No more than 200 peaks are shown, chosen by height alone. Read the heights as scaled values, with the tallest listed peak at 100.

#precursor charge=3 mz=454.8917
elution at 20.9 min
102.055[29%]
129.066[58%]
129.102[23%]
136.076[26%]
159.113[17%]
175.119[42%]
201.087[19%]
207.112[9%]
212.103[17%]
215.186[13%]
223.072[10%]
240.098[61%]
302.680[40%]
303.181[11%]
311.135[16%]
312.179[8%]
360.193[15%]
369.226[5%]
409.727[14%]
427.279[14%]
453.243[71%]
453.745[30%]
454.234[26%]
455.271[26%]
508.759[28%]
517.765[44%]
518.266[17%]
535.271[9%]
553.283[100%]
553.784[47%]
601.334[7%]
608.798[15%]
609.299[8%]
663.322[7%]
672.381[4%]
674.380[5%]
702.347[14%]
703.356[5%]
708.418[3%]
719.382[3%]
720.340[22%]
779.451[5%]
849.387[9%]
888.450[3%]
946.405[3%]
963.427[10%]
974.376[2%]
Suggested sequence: EQAESVDSSRVR (confidence 99%)
Modified residues: none
Calculated mass: 1361.6535 Da
Error: -0.2 ppm
Bond coverage: 7 of 11
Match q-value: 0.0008
Protein match: Zinc finger CCCH domain-containing protein 13 (Zc3h13, E9Q784)
Residues: 998-1009
Species: Mus musculus
Measured neutral mass: 1361.653 Da
Labelled peaks: [(102.055, "a1"), (175.119, "y1"), (201.087, "internal AE"), (240.098, "b2-18"), (302.680, "y5^2"), (303.181, "y5^2 iso1"), (311.135, "b3-18"), (360.193, "y6^2"), (409.727, "y7^2"), (453.243, "y8^2"), (453.745, "y8^2 iso1"), (508.759, "y9-18^2"), (517.765, "y9^2"), (518.266, "y9^2 iso1"), (553.283, "y10^2"), (553.784, "y10^2 iso1"), (608.798, "y11-17^2"), (609.299, "y11-17^2 iso1"), (702.347, "y6-17"), (703.356, "y6-17 iso1"), (719.382, "y6"), (888.450, "y8-17")]
Further peaks fit a co-eluting peptide: NSSINEGSTYHR [z=3] - y2 312.179, y5 663.322, y6 720.340, y7 849.387, y8 963.427

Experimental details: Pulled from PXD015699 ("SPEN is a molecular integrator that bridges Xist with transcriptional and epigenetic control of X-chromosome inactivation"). The analysed material came from Mus musculus. Conditions of this sample: material: nuclear extract; extract: GFP-trap immunoprecipitate. The proteins had been digested by trypsin. Instrument and fragmentation method: Q Exactive HF-X, HCD.